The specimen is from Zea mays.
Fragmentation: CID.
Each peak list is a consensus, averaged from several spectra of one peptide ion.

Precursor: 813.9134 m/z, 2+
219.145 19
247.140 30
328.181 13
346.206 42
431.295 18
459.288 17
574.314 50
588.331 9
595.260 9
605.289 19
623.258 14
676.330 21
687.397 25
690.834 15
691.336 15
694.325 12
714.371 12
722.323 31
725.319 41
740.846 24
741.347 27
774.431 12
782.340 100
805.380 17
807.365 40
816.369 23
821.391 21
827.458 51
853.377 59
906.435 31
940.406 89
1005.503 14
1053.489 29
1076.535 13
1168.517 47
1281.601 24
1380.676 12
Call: FVVIDLSAGPC(+57.02)TYGK - 99%
Modified residues: carbamidomethylation on C11
Chemical formula: C74H115N17O22S
Matched intensity: 69%
Bond coverage: 8 of 14
Annotation: 782.340 [y7] | 940.406 [y9] | 853.377 [y8] | 827.458 [b8-H2O] | 574.314 [b5] | 1168.517 [y11] | 346.206 [b3] | 725.319 [y6] | 247.140 [b2] | 1053.489 [y10] | 687.397 [b6] | 1281.601 [y12] | 219.145 [a2] | 431.295 [a4] | 805.380 [precursor-NH3(2+)] | 459.288 [b4] | 691.336 [y13(2+) M+1] | 690.834 [y13(2+)] | 328.181 [int(VID)] | 1380.676 [y13] | 774.431 [b7]